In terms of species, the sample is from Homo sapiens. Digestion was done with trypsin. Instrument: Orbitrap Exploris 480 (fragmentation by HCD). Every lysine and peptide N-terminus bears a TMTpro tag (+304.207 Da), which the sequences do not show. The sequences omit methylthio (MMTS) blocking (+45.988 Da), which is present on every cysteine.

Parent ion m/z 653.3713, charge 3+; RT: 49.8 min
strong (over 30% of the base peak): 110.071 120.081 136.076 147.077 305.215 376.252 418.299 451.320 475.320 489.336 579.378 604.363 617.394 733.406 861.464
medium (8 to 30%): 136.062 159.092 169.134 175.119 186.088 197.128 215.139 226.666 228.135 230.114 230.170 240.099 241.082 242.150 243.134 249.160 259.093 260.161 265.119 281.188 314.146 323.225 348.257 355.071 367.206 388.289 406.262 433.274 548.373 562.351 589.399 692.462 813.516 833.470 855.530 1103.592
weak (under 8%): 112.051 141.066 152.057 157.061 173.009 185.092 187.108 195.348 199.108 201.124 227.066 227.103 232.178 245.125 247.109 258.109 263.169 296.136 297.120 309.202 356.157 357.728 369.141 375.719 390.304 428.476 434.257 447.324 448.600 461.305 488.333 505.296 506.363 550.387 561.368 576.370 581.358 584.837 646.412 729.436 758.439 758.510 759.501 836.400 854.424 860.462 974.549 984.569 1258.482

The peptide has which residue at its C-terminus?
Lysine, K.

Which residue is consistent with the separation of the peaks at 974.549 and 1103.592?
The residue mass of glutamate (E) is 129.043, which matches the gap of 129.043.

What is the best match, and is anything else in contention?
AVEEQIEYLQK
P(correct): 99%
Also possible: n/a

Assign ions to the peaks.
136.076 (immonium Y) | 305.215 (cleaved tag) | 348.257 (a1) | 376.252 (b1) | 447.324 (a2) | 451.320 (y1) | 475.320 (b2) | 561.368 (y2-H2O) | 562.351 (y2-NH3) | 576.370 (a3) | 579.378 (y2) | 604.363 (b3) | 692.462 (y3) | 733.406 (b4) | 833.470 (a5) | 855.530 (y4) | 861.464 (b5) | 974.549 (b6) | 984.569 (y5) | 1103.592 (b7)

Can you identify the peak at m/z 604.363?
m/z 604.363 corresponds to b3, i.e. the first 3 residues (AVE), charge 1+.